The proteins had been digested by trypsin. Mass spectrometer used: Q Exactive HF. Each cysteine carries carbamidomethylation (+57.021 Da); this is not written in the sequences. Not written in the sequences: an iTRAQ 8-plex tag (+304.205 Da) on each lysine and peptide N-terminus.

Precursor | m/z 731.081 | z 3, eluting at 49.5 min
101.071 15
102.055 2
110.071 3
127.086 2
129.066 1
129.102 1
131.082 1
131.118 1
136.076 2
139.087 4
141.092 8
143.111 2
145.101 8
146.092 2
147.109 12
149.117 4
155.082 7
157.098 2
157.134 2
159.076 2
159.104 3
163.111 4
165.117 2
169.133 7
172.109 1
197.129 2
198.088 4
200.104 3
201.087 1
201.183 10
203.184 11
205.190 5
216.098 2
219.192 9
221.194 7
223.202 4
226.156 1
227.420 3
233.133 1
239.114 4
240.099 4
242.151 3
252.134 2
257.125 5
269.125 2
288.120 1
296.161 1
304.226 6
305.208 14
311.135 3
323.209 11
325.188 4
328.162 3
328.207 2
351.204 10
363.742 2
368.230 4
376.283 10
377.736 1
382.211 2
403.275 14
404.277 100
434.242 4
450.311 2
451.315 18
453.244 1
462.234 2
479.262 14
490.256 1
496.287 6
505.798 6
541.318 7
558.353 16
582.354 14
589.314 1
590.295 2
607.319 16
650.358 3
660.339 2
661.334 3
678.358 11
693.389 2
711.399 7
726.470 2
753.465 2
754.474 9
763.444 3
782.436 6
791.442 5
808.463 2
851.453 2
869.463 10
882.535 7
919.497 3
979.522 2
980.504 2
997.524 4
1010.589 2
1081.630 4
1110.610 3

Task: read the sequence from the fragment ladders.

The neutral mass of the precursor (m/z 731.081, 3+) is 2190.221 Da.

Starting from water plus a proton (19.018), the y series reads from the C-terminus:
y1 451.315: +432.297 = K(+304.21)
y2 582.354: +131.039 = M
y3 711.399: +129.045 = E
y4 782.436: +71.037 = A
y5 869.463: +87.027 = S
y6 997.524: +128.061 = Q
y7 1110.610: +113.086 = L/I
MH+ minus the last y ion: 1080.62 = an unassigned stretch

From a start of one proton (1.007), the b ions read from the N-terminal end:
b1 404.277: +403.270 = V with the terminal +304.21
b3 558.353: +154.076 = possibly G + P
b5 754.474: +196.121 = possibly P + V
b6 882.535: +128.061 = Q
b7 1010.589: +128.054 = Q
b8 1081.630: +71.041 = A

Reading, N- to C-terminus: V<154.076><196.121>QQALQSAEMK (unresolved stretches are given as masses). Mass does not tell L from I, so L stands for either.

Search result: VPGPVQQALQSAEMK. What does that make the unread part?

154.076 = PG (calculated 154.074)
196.121 = PV (calculated 196.121)
Whole peptide: calculated 2190.229 Da, measured 2190.221.

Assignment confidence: very strong, 99%
Matched peaks:
  101.071 immonium Q
  102.055 immonium E
  252.134 int(PGP)
  288.120 int(SAE)
  325.188 int(PVQ)
  328.162 int(QQA)
  351.204 int(PGPV)
  376.283 a1
  404.277 b1
  451.315 y1
  453.244 int(PVQQ)
  479.262 int(PGPVQ)
  490.256 y6-H2O++
  558.353 b3
  582.354 y2
  607.319 int(PGPVQQ)
  693.389 y3-H2O
  711.399 y3
  754.474 b5
  782.436 y4
  851.453 y5-H2O
  869.463 y5
  882.535 b6
  979.522 y6-H2O
  980.504 y6-NH3
  997.524 y6
  1010.589 b7
  1081.630 b8
  1110.610 y7